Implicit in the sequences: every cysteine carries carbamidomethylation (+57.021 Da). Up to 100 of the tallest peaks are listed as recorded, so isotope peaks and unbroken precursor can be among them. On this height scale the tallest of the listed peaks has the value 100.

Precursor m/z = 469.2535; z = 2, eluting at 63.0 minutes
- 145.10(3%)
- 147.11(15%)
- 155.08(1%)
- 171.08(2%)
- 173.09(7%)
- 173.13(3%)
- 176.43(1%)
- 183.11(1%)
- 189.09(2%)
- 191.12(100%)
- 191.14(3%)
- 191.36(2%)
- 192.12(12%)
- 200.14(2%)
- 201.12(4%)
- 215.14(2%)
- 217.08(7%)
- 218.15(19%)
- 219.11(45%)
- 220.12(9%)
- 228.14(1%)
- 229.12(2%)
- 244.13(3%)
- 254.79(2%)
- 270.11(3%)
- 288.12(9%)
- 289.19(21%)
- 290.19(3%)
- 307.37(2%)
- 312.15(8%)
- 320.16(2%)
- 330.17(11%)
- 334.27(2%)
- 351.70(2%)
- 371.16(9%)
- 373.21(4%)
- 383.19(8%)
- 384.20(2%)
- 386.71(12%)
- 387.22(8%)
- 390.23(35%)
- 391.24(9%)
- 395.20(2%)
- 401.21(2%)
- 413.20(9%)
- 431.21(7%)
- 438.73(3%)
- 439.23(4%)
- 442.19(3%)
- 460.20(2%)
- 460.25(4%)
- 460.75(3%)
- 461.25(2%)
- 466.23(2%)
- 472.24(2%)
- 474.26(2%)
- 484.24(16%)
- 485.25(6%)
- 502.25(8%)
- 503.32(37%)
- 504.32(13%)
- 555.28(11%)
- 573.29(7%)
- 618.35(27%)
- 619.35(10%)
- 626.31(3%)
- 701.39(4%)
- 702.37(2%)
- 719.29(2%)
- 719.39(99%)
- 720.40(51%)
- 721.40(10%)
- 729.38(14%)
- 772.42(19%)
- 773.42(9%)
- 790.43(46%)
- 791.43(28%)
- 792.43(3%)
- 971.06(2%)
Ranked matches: {"FATDITAAK": "confident, 99%"}
Formula: C42H68N10O14; Monoisotopic mass: 936.4916 Da; Precursor mass error: +0.9 ppm; Share of listed intensity explained: 82%; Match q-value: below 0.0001; Protein match: Chemotaxis protein (B9G79_05090, A0A1Z3N6B9); Protein positions: 250-258; Organism: Bdellovibrio bacteriovorus; Measured neutral mass: 936.492 Da; Stretches of unproven order: none
Interpreted peaks: y1 at 147.11, y2 at 218.15, y3 at 289.19, y4 at 390.23, y5 at 503.32, y6 at 618.35, y7 at 719.39, y8 at 790.43, b2 at 219.11, b3 at 320.16, y2-H2O at 200.14, y2-NH3 at 201.12, y4-NH3 at 373.21, y7-NH3 at 702.37, y8-H2O at 772.42, y8-H2O++ at 386.71, a2 at 191.12, AT-CO internal at 145.10, AT-H2O internal at 155.08, AT internal at 173.09, TD-CO internal at 189.09, IT internal at 215.14, TD internal at 217.08, DI internal at 229.12, TAA internal at 244.13, ATD-H2O internal at 270.11, ATD internal at 288.12, TDI-H2O internal at 312.15, TDI internal at 330.17, TDIT internal at 431.21, a2 13C at 192.12, b2 13C at 220.12, y3 13C at 290.19, y8-H2O++ 13C at 387.22, y4 13C at 391.24, y5 13C at 504.32, y6 13C at 619.35, y7 13C at 720.40, y7 13C2 at 721.40, y8-H2O 13C at 773.42, y8 13C at 791.43, y8 13C2 at 792.43

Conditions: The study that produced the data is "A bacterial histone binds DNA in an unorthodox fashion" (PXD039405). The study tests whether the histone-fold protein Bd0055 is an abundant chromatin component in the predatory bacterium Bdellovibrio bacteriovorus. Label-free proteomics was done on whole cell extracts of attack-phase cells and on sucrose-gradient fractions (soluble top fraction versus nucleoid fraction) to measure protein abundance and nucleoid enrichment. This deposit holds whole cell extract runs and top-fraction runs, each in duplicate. Experimental condition: organism: Bdellovibrio bacteriovorus; material: cells; extract: whole cell extract; method: Q Exactive, HCD, 120 min gradient. Proteins were digested with trypsin. Ions fragmented via HCD.